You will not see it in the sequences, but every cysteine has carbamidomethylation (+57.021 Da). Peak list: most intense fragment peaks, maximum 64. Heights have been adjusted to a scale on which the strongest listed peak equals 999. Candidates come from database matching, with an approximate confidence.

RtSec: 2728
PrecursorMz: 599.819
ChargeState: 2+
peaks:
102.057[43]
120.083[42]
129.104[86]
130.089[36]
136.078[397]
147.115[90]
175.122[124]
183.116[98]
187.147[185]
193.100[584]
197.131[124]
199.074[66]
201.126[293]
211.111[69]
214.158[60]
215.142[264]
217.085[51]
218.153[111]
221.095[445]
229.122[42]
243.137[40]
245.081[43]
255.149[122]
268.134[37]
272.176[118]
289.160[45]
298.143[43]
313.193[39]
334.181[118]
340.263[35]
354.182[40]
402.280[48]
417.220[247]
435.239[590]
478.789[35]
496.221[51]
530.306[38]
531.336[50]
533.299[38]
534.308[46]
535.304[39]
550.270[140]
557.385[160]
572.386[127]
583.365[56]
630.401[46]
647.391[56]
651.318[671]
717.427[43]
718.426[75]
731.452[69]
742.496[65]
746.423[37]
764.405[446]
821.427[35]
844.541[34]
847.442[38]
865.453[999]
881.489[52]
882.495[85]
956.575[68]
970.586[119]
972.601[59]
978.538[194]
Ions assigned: 175.12 = y(1) +R | 272.18 = y(2) +P | 435.24 = y(3) +Y | 550.27 = y(4) +D | 651.32 = y(5) +T | 764.41 = y(6) +I | 865.45 = y(7) +T | 978.54 = y(8) +I | 221.10 = b(2) +GY | 334.18 = b(3) +I | 255.15 = y(2)-NH3 | 847.44 = y(7)-H2O | 417.22 = b(4)-H2O | 530.31 = b(5)-H2O | 193.10 = a(2) | 187.15 = internal IT-CO | 197.13 = internal IT-H2O | 199.07 = internal TD-H2O | 215.14 = internal IT | 217.09 = internal TD | 136.08 = imm(Y)
Best candidate: GYITITDYPR
Match probability: 0.99
PTMs: none
Molecular formula: C55H83N13O17
Matched intensity: 68%
Neutral mass: 1197.623 Da
Order taken from the database: G1-Y2

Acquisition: Enzyme: trypsin. Acquired on Q Exactive HF-X with HCD.